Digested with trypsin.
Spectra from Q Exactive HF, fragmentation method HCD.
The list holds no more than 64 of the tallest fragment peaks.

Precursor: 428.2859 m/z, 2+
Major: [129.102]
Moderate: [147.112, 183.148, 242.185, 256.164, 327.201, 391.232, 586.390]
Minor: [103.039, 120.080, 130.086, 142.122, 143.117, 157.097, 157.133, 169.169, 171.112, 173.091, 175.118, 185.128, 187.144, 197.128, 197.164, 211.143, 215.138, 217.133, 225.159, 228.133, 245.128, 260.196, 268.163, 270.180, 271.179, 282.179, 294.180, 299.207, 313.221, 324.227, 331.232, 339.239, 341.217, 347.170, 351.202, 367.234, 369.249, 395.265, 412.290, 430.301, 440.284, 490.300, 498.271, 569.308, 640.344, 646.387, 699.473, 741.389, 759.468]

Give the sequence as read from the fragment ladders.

The precursor m/z of 428.2859 at charge 2+ translates to a neutral mass of 854.557 Da.

The y-ion series, read from the C-terminus, with a start of 19.018 (water plus a proton):
y1 147.112: +128.094 = K
y2 260.196: +113.084 = L/I
y3 331.232: +71.036 = A
y4 430.301: +99.069 = V
y ion 586.390: +156.089 = perhaps R, or G + V (order unknown)
y ion 699.473: +113.083 = L/I
End of the y ladder to MH+: 156.09 = V with the terminal +57.02

In the b series, reading runs from the N-terminus and begins at a proton (1.007):
b1 157.097: +156.090 = V with the terminal +57.02
b2 270.180: +113.083 = L/I
b3 327.201: +57.021 = G

Between the cleavages of b 327.201 and y 430.301, by the precursor mass: 99.07 = V

It matches (cam)-VLGVVALK, which is 854.559 Da by calculation. The steps do not tell L from I, so the letters chosen there are not shown by the ladders.

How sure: 0.90
Identified fragments:
y1: 147.112
y2: 260.196
y3: 331.232
y4: 430.301
y6: 586.390
y7: 699.473
b1: 157.097
b2: 270.180
b3: 327.201
y1-NH3: 130.086
y3-H2O: 313.221
y4-H2O: 412.290
a1: 129.102
a2: 242.185
a3: 299.207
internal LG-CO: 143.117
internal AL-CO: 157.133
internal LG: 171.112
internal AL: 185.128
internal GVV: 256.164
internal LGVV: 369.249